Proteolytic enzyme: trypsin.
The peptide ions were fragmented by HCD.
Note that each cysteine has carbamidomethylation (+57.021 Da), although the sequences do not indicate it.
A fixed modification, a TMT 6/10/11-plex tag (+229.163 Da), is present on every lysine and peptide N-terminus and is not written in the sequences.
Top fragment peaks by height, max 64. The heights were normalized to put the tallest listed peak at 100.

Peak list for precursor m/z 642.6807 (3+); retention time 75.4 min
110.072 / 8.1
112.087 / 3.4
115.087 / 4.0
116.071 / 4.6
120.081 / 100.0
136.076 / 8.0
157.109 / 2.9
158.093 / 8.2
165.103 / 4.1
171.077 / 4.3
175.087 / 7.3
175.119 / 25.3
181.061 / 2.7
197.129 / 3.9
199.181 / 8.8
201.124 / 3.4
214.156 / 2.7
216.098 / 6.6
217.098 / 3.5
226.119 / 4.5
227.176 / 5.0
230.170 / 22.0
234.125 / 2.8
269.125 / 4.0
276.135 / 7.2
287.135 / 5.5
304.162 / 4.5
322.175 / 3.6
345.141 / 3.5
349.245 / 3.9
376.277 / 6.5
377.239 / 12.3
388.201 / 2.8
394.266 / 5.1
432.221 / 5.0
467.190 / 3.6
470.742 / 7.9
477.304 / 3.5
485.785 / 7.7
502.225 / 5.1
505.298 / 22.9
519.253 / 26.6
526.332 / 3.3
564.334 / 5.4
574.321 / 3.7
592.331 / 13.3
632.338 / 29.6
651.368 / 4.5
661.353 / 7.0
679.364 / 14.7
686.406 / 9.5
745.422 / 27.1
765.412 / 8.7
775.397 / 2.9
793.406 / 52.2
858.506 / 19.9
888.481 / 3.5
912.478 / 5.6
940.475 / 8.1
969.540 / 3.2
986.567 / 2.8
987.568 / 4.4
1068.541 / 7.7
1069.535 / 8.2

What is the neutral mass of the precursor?
The value is 1925.020 Da, the product of (m/z − 1.00728) and 3.

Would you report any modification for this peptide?
None.

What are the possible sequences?
FQSSNFQLLISQER 99%

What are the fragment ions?
imm. R-NH3 112.087
imm. F 120.081
y1-H2O 157.109
y1-NH3 158.093
y1 175.119
internal LL-CO 199.181
internal IS 201.124
internal QS 216.098
internal LL 227.176
intact tag 230.170
internal FQ 276.135
y2-NH3 287.135
y2 304.162
internal SQE 345.141
a1 349.245
b1 377.239
y3 432.221
a2 477.304
y4-NH3 502.225
b2 505.298
y4 519.253
a3 564.334
b3-H2O 574.321
b3 592.331
y5 632.338
a4 651.368
b4-H2O 661.353
b4 679.364
y6 745.422
a5 765.412
y13(2+) 775.397
b5 793.406
y7 858.506
a6 912.478
b6 940.475
y8-NH3 969.540
y8 986.567
b7 1068.541
b7 iso1 1069.535

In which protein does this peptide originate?
FI02109p (lincRNA.1023, Q9VWC7), residues 682 to 695.

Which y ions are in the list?
y1, y2, y3, y4, y5, y6, y7, y8 and y13.